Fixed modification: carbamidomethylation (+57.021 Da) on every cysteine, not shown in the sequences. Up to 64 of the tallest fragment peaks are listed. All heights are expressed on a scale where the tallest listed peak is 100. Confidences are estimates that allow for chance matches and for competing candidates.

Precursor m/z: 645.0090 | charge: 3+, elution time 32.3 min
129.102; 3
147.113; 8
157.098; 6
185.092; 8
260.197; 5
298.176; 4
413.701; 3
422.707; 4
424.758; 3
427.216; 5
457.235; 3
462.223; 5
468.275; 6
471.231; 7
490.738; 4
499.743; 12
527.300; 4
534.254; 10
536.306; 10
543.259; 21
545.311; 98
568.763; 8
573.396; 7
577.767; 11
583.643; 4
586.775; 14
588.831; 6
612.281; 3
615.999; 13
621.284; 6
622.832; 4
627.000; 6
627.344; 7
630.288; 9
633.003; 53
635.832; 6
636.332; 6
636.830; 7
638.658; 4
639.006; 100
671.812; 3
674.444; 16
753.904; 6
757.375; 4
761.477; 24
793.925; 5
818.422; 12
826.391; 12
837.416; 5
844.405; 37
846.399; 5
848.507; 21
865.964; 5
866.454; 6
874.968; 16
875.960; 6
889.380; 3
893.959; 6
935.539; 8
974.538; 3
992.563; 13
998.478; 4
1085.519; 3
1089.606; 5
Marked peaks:
129.102	y1-H2O
147.113	y1
157.098	a2
185.092	b2
260.197	y2
298.176	b3
413.701	b8-H2O++
422.707	b8++
424.758	y8++
427.216	b4
462.223	b9-H2O++
468.275	y9++
471.231	b9++
490.738	b10-H2O++
499.743	b10++
534.254	b11-H2O++
536.306	y11-H2O++
543.259	b11++
545.311	y11++
573.396	y5
577.767	b12-H2O++
583.643	y17+++
586.775	b12++
588.831	y12++
615.999	y18+++
621.284	b13-H2O++
630.288	b13++
639.006	precursor-H2O+++
671.812	b14-H2O++
674.444	y6
753.904	y15++
757.375	b7
761.477	y7
818.422	y16++
826.391	b8-H2O
837.416	b17++
844.405	b8
848.507	y8
865.964	y17-H2O++
866.454	y17-NH3++
874.968	y17++
893.959	b18++
935.539	y9
992.563	y10
998.478	b10
1085.519	b11
1089.606	y11
Match: SPLEKDSSPGSSSTSLLIK
Conf.: very strong, 99%
Modifications: none | Elemental formula: C82H141N21O32 | Theoretical neutral mass: 1932.0052 Da | Bonds covered: 14 of 18 | Neutral mass: 1932.005 Da | Residues the ladder does not order: K5-S7, S15-L17

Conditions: The sample: run type: standard. These are HCD spectra. Sample: chemically synthesised peptides.